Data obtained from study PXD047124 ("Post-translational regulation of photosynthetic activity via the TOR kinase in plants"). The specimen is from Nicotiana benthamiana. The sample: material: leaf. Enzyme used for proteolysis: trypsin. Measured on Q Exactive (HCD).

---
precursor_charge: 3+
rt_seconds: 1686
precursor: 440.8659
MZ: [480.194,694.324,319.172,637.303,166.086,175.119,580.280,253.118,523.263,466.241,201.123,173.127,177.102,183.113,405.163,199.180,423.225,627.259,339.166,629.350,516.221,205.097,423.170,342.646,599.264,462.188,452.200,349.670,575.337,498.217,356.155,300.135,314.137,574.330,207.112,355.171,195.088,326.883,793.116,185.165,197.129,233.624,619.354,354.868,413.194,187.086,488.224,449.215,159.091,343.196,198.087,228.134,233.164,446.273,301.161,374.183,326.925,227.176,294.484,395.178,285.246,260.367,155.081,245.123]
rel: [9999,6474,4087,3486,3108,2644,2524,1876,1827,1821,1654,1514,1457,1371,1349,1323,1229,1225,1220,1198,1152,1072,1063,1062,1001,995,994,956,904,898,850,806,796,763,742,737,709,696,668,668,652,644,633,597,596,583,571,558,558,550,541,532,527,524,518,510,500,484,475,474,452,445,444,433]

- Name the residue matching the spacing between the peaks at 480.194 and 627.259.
  The interval measures 147.065 and matches phenylalanine (F), residue mass 147.068.

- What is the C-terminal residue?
  R = arginine.

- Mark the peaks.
  175.119 (y1); 319.172 (y3); 466.241 (y4); 233.624 (y4 2+); 523.263 (y5); 580.280 (y6); 637.303 (y7); 694.324 (y8); 195.088 (b2); 423.170 (b6); 480.194 (b7); 627.259 (b8); 314.137 (b8 2+); 342.646 (b9 2+); 245.123 (y2-NH3); 301.161 (y3-H2O); 449.215 (y4-NH3); 498.217 (y12-NH3 2+); 405.163 (b6-H2O); 462.188 (b7-H2O); 395.178 (a6); 452.200 (a7); 599.264 (a8); 177.102 (GF-CO internal); 205.097 (GF internal)

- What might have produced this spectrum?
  {"HGGGGGGFGGGGFGSR": "99%"}

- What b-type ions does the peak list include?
  b2, b6, b7, b8 and b9.

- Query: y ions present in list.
  y1, y3, y4, y5, y6, y7 and y8.